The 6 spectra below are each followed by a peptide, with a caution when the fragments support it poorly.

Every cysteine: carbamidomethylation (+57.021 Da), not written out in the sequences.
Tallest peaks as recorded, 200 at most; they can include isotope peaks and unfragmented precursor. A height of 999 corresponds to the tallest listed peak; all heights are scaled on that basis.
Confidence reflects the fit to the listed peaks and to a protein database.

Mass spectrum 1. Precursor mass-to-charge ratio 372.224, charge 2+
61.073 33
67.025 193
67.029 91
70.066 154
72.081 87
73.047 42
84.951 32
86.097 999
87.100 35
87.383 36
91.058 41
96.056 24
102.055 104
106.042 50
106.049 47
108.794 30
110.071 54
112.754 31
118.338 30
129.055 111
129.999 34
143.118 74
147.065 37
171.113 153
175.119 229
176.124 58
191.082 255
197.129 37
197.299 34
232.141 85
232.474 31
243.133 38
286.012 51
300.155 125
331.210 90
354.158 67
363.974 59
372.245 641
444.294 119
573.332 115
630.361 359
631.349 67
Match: LGELVGR
Reliability: 0.95
Competing matches: n/a
Assigned peaks: imm(V) at 72.081 | imm(L/I) at 86.097 | imm(L/I) iso1 at 87.100 | imm(E) at 102.055 | a2 at 143.118 | b2 at 171.113 | y1 at 175.119 | y1 iso1 at 176.124 | y2 at 232.141 | internal-EL at 243.133 | b3 at 300.155 | y3 at 331.210 | y4 at 444.294 | y5 at 573.332 | y6 at 630.361

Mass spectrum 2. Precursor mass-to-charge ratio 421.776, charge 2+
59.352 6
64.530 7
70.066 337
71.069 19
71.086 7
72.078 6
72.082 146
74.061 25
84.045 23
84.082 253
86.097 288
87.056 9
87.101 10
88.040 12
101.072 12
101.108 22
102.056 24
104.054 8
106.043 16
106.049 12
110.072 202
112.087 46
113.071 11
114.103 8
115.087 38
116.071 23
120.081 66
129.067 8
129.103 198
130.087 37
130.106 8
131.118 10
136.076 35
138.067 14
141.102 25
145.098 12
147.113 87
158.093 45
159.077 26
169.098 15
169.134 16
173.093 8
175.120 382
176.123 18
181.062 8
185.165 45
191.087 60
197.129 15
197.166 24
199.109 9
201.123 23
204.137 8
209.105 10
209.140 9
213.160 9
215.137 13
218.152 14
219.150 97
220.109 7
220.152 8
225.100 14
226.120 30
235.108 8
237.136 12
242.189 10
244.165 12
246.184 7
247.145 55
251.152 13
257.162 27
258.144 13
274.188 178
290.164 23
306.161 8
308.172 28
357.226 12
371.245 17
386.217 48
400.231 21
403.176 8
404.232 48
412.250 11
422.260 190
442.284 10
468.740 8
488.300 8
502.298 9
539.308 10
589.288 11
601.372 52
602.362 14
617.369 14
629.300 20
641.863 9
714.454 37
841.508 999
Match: KLVLDVR
Reliability: 0.30
Competing matches: n/a
Assigned peaks: imm(V) at 72.082 | imm(K-17) at 84.082 | imm(L/I) at 86.097 | imm(L/I) iso1 at 87.101 | imm(D) at 88.040 | a1 at 101.108 | imm(R-17) at 112.087 | y1-17 at 158.093 | y1 at 175.120 | y1 iso1 at 176.123 | b2 at 242.189 | y2-17 at 257.162 | y2 at 274.188 | y4 at 502.298 | y5 at 601.372 | y6 at 714.454

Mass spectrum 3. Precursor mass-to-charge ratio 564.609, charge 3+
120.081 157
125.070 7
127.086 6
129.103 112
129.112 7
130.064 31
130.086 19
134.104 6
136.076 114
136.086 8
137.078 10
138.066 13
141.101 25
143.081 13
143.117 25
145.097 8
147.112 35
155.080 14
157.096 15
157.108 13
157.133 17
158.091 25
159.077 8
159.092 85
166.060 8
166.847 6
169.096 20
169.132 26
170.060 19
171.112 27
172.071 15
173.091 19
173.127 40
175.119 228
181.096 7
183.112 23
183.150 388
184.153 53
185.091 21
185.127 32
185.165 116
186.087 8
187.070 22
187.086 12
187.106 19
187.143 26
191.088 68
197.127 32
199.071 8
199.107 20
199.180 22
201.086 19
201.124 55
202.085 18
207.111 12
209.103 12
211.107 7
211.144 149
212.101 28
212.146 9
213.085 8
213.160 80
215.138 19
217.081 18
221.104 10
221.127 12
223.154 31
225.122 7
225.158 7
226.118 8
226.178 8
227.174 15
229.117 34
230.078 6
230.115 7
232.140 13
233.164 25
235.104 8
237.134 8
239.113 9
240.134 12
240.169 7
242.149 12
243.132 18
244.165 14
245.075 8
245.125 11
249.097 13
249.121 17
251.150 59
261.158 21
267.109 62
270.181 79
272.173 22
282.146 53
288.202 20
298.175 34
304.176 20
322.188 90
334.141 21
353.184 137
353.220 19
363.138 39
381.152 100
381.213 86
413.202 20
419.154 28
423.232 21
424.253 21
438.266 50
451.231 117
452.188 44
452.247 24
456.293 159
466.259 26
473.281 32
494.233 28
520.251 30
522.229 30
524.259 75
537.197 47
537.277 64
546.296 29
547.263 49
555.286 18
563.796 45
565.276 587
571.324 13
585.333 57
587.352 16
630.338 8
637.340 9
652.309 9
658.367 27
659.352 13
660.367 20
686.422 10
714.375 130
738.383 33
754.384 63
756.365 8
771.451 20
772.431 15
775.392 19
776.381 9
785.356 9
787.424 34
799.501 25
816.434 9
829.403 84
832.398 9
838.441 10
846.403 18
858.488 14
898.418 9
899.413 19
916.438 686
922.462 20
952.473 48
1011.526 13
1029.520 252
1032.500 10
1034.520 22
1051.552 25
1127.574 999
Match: unassigned

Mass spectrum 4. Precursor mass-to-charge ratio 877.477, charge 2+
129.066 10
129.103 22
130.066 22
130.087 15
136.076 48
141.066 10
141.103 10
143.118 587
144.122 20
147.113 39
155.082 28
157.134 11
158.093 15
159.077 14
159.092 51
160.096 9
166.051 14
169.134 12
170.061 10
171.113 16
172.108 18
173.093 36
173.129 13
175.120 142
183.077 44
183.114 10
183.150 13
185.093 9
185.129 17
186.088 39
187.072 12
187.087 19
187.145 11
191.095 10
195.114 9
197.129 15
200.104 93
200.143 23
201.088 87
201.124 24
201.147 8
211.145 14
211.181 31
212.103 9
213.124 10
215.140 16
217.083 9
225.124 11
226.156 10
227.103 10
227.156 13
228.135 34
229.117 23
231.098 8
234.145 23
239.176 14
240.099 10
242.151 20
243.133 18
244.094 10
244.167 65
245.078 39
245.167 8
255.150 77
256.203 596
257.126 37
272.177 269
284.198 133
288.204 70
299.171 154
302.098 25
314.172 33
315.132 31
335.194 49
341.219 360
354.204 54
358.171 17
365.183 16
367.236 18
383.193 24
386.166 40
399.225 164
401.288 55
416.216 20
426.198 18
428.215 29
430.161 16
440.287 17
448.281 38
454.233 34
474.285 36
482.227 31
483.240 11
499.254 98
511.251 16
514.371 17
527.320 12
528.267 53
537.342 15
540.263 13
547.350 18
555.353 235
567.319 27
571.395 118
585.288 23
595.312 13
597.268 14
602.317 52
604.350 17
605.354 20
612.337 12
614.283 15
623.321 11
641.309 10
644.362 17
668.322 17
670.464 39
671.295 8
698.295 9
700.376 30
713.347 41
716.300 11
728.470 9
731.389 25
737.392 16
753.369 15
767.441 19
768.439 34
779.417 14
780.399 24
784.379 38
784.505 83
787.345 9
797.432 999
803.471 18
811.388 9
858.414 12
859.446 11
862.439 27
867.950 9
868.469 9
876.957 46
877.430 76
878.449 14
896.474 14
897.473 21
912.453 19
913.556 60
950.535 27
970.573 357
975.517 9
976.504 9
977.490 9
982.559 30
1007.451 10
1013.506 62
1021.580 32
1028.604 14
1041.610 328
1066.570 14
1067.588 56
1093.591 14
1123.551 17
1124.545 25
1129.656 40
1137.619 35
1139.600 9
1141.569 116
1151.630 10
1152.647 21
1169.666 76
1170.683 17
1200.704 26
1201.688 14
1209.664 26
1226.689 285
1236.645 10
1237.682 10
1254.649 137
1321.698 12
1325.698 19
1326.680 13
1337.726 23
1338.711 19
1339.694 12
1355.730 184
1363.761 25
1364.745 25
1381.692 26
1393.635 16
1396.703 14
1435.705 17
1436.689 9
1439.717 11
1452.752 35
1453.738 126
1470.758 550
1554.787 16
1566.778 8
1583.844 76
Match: no reliable match

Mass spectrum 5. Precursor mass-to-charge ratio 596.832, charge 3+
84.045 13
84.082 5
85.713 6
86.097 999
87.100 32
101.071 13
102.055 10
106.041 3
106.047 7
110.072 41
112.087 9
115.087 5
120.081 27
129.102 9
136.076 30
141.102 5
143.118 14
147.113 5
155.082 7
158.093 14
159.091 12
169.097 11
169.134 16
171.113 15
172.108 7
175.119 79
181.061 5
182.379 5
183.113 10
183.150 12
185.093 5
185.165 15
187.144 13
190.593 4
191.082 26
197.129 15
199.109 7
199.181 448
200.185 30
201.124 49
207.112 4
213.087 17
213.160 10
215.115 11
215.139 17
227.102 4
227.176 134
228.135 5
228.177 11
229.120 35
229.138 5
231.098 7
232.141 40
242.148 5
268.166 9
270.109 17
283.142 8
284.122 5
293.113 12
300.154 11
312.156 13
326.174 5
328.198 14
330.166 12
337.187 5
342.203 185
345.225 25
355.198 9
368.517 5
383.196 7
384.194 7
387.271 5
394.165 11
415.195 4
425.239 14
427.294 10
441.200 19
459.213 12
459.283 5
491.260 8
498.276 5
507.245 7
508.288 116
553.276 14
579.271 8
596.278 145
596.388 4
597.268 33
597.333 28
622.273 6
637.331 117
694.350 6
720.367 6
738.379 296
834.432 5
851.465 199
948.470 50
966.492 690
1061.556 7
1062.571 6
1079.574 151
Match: unassigned

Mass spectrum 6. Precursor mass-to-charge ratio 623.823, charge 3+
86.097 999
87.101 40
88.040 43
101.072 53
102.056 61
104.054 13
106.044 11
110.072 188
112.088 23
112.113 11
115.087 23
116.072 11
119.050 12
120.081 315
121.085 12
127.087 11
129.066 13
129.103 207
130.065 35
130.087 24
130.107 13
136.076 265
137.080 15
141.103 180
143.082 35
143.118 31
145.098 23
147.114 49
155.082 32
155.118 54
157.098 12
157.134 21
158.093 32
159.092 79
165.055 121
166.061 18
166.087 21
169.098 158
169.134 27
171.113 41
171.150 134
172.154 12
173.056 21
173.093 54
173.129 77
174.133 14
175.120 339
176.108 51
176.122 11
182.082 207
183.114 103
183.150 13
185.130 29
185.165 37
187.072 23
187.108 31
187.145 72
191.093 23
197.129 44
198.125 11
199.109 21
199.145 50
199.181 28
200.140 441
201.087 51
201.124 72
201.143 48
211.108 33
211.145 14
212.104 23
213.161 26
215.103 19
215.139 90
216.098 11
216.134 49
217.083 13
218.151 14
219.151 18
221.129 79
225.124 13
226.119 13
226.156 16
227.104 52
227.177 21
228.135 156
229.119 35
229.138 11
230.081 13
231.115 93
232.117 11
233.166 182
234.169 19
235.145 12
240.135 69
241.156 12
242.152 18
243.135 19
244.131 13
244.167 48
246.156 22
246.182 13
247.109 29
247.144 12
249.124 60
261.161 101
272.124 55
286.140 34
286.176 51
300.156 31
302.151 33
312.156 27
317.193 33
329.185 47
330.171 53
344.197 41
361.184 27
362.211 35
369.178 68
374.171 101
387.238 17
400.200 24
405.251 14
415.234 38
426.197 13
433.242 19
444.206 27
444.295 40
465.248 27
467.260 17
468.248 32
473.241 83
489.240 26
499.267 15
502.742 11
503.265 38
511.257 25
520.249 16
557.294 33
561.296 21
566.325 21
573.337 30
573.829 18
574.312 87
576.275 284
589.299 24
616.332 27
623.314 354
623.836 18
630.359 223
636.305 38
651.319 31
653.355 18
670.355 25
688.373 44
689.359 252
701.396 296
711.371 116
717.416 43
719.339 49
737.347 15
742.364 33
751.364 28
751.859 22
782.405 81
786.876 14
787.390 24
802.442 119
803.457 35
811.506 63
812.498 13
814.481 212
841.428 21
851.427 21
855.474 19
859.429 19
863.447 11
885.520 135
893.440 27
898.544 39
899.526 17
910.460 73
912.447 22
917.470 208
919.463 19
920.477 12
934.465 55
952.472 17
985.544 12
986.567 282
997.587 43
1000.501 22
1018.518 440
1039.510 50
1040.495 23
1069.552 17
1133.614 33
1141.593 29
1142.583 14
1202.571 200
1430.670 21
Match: not identified

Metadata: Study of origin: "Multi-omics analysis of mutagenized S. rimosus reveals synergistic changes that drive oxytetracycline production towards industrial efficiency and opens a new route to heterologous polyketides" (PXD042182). Sample species: Streptomyces rimosus subsp. rimosus. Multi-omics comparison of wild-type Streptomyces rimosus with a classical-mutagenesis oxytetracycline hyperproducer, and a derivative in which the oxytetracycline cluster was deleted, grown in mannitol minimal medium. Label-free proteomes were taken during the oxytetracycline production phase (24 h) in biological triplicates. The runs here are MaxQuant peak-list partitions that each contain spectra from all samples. Cleavage enzyme: trypsin. For these measurements the instrument was Q Exactive HF. Charge deconvolution was applied to those fragments whose charge was readable.